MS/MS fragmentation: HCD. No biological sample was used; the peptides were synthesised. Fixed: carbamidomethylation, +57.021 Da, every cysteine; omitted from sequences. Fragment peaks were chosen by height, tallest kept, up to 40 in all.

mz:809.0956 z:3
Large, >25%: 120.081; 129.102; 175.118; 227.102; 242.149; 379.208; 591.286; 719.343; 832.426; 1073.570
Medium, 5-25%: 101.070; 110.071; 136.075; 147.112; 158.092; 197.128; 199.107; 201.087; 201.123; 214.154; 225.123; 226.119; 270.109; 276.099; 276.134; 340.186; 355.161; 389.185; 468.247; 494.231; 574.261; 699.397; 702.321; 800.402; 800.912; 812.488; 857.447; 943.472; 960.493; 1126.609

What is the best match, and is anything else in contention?
KESLLQIAENPELQLQPDGFR (very strong)

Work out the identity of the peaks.
ion	m/z
immonium Q	101.070
immonium F	120.081
y1-NH3	158.092
y1	175.118
internal-PE-CO	199.107
internal-AE	201.087
internal-SL	201.123
internal-LQ-CO	214.154
internal-QP	226.119
internal-PE	227.102
internal-LQ	242.149
internal-PDG	270.109
internal-PEL	340.186
y3	379.208
internal-PELQ	468.247
y4	494.231
y5-NH3	574.261
y5	591.286
b6	699.397
y6-NH3	702.321
y6	719.343
b7	812.488
y7	832.426
y8-NH3	943.472
y8	960.493
y9	1073.570
b10	1126.609

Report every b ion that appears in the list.
b6, b7 and b10.

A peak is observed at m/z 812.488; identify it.
m/z 812.488 is labelled b7, which refers to the first 7 residues (KESLLQI), charge 1+.

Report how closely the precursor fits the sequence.
A theoretical m/z of 809.0956 puts the error at 0.0 ppm.

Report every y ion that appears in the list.
y1, y3, y4, y5, y6, y7, y8 and y9.